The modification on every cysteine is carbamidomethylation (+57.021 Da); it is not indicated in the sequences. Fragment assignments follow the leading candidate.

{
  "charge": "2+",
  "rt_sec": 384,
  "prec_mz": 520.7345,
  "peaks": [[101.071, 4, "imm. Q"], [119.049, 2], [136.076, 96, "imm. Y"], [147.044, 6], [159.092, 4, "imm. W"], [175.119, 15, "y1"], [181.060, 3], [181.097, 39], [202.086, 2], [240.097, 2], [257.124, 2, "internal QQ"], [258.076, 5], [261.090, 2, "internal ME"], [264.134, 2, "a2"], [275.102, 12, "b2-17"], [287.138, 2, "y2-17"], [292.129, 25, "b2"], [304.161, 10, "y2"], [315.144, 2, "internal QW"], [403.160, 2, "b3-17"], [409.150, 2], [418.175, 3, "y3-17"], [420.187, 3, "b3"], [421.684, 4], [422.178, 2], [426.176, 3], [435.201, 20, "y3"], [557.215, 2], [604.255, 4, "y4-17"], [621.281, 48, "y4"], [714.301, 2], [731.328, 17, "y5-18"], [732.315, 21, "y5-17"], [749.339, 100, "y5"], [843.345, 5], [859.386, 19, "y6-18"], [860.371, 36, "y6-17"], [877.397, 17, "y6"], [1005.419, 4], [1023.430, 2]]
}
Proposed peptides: {"YQQWMER": "99%"}
Modified residues: none
Chemical formula: C46H65N13O13S
Calculated mass: 1039.4546 Da
Mass error: -0.1 ppm
Matched intensity: 85%
Backbone bonds with an ion: 6 of 6
Observed mass: 1039.454 Da
Residues whose order the peaks leave open: none

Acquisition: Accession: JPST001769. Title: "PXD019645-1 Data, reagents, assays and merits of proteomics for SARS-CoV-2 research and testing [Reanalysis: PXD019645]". The digesting enzyme was trypsin. The instrument was Orbitrap Fusion Lumos.